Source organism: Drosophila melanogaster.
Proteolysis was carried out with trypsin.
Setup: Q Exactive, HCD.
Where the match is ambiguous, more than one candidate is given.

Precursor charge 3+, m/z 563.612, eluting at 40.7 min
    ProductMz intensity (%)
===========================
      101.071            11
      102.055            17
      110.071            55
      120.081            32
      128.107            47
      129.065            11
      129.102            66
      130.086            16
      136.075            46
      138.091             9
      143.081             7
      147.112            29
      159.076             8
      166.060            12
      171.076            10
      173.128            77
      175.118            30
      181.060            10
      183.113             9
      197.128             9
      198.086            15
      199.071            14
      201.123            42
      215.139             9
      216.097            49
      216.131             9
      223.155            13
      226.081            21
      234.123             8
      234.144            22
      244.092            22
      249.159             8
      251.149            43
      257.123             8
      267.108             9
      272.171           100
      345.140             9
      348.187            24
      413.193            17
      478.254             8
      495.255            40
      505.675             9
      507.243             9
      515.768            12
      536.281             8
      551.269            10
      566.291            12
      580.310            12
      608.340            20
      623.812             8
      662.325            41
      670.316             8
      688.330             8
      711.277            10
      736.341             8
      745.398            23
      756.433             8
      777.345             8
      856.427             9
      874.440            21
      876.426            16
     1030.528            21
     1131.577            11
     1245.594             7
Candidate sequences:
1. VTNENTGVEHIFNSK | 99%
Modifications: none; Theoretical neutral mass: 1687.8166 Da; Species: Drosophila melanogaster; Observed mass: 1687.814 Da
Fragment annotation: 102.055 -> Imm-E; 110.071 -> Imm-H; 120.081 -> Imm-F; 129.102 -> y1-H2O; 130.086 -> y1-NH3; 147.112 -> y1; 159.076 -> internal TG; 173.128 -> a2; 183.113 -> b2-H2O; 198.086 -> internal TN-H2O; 201.123 -> b2; 216.097 -> internal TN; 216.131 -> y2-H2O; 223.155 -> internal HI-CO; 226.081 -> internal NE-H2O; 234.144 -> y2; 244.092 -> internal NE; 251.149 -> internal HI; 267.108 -> internal EH; 345.140 -> internal TNE; 348.187 -> y3; 478.254 -> y8-H2O^2; 495.255 -> y4; 515.768 -> y9^2; 566.291 -> y10^2; 608.340 -> y5; 662.325 -> b12-H2O^2; 736.341 -> y13-NH3^2; 745.398 -> y6; 856.427 -> y7-H2O; 874.440 -> y7; 1030.528 -> y9; 1131.577 -> y10